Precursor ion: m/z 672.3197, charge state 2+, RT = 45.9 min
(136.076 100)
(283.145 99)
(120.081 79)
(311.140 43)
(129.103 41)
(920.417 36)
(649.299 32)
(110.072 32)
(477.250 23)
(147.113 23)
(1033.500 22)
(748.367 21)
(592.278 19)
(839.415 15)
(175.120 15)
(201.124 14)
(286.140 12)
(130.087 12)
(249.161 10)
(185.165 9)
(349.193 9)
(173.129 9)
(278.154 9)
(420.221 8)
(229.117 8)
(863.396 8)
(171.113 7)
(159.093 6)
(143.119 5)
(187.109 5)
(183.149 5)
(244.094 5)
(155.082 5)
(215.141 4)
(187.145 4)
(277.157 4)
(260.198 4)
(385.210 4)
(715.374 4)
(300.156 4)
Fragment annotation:
147.11  y1+ +K
278.15  y2+ +M
349.19  y3+ +A
477.25  y5+ +GA
592.28  y6+ +N[+0.9840]
649.30  y7+ +G
748.37  y8+ +V
863.40  y9+ +D
920.42  y10+ +G
1033.50  y11+ +L
311.14  b2+ +FY
129.10  y1-H2O+
130.09  y1-NH3+
283.15  a2+
143.12  internal LG-CO
171.11  internal LG
244.09  internal N[+0.9840]GA
249.16  internal YL-CO
277.16  internal YL
286.14  internal LGD
385.21  internal LGDV
120.08  imm. F
136.08  imm. Y
Best match: FYLGDVGN[+0.9840]GAAMK
How sure: confident, 99%
Calculated mass: 1342.6227 Da
Mass error: +1.6 ppm

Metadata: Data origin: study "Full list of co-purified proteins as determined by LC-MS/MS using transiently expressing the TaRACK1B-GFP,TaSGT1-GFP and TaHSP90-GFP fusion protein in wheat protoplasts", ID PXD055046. Species: Triticum aestivum. Experimental condition: material: protoplasts; genotype: transient expression of TaSGT1-GFP; treatment: bait TaSGT1-GFP; time: 16 h after transfection; extract: immunoprecipitation eluate. Protease used: trypsin. Fragmentation type: HCD.